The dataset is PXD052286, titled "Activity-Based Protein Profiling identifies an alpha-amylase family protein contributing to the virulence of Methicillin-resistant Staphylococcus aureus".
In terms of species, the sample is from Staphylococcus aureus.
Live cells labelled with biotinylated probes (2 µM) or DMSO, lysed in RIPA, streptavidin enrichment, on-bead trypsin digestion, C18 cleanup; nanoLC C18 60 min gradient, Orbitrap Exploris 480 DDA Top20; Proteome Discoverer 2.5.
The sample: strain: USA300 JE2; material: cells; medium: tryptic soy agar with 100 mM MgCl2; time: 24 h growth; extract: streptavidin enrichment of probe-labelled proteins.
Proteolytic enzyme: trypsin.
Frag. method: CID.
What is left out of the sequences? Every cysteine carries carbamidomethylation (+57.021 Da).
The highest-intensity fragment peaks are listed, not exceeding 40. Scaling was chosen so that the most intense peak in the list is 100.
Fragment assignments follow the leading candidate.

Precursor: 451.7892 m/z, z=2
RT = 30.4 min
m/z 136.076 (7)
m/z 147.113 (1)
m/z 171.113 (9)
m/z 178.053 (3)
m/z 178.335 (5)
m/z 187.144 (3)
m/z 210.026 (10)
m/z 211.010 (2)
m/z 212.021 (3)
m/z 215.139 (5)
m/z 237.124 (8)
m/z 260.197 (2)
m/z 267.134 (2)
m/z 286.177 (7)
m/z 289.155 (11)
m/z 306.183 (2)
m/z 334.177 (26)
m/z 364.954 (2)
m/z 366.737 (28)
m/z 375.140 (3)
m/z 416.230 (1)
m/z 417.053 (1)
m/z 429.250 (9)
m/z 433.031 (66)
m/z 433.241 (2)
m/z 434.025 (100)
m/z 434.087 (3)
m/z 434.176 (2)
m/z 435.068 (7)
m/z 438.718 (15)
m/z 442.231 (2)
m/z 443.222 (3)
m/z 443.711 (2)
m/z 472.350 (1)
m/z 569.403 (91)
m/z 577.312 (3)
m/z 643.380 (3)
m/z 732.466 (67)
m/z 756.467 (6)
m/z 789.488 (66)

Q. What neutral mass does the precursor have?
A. By the relation M = (m/z − 1.00728) × 2, M is 901.564 Da.

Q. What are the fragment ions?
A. 147.113 (y1 +K), 260.197 (y2 +I), 472.350 (y4 +VI), 569.403 (y5 +P), 732.466 (y6 +Y), 366.737 (y6^2), 789.488 (y7 +G), 171.113 (b2 +IG), 334.177 (b3 +Y), 643.380 (b6 +PVI), 756.467 (b7 +I), 306.183 (a3), 136.076 (imm Y)

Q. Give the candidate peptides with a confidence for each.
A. IGYPVIIK
Match confidence: confident

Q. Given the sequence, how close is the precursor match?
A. The calculated value is m/z 451.7891, and the resulting error is +0.2 ppm.

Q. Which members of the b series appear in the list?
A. b2, b3, b6 and b7.

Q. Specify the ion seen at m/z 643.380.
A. Ion: b6. m/z: 643.380. Corresponds to the first 6 residues (IGYPVI), charge 1+.

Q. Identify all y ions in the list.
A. y1, y2, y4, y5, y6 and y7.